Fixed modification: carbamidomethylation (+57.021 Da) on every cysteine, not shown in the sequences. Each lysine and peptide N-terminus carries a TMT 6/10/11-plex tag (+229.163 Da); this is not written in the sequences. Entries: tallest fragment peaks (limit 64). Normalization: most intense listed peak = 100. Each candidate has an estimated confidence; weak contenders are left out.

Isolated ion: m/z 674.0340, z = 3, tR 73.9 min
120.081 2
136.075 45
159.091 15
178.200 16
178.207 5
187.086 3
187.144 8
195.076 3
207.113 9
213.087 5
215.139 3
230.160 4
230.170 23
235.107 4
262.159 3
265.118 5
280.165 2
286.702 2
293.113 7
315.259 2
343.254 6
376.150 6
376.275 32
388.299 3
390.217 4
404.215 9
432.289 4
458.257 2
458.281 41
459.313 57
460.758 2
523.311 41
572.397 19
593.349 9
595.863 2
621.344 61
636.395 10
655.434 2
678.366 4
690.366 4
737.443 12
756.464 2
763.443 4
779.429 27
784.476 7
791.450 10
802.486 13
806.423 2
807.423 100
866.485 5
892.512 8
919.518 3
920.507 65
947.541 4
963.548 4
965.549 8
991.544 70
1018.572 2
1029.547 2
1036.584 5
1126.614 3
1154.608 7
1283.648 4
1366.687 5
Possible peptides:
* LDYWLAYETIM[Oxidation]K, probability 99%
Modifications: oxidation on M11; Elemental formula: C90[13C]8H148N16[15N]2O25S; Calculated monoisotopic mass: 2019.0793 Da; Error: +0.4 ppm; Backbone bonds with an ion: 11 of 11; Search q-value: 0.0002; Protein: L-gulonolactone oxidase (Gulo, P58710); Position in protein: 377-388; Species: Mus musculus
Fragment annotation:
immonium Y 136.075
immonium W 159.091
TI-CO internal 187.144
AY-CO internal 207.113
TI internal 215.139
y2-CH4SO^2 230.160
whole tag 230.170
AY internal 235.107
y2^2 262.159
YE-CO internal 265.118
YE internal 293.113
a1 315.259
b1 343.254
y1 376.275
b2 458.281
y2-CH4SO 459.313
y2 523.311
y3-CH4SO 572.397
a3 593.349
b3 621.344
y3 636.395
y4 737.443
a4 779.429
y5-CH4SO 802.486
b4 807.423
y5 866.485
a5 892.512
b5 920.507
a6 963.548
y6-CH4SO 965.549
b6 991.544
y6 1029.547
y7-CH4SO 1036.584
a7 1126.614
b7 1154.608
b8 1283.648
b9-H2O 1366.687

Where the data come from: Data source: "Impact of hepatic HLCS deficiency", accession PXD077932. The material is from Mus musculus. Conditions of this sample: run type: fraction series; material: liver; genotype: Hlcs floxed; time: 24 h fasted; tmt mix: eGFP-injected control and iCre-injected Hlcs liver knockout; fraction: 12. Digestion enzyme: trypsin. Spectra were acquired by HCD fragmentation; the instrument was Orbitrap Fusion Lumos.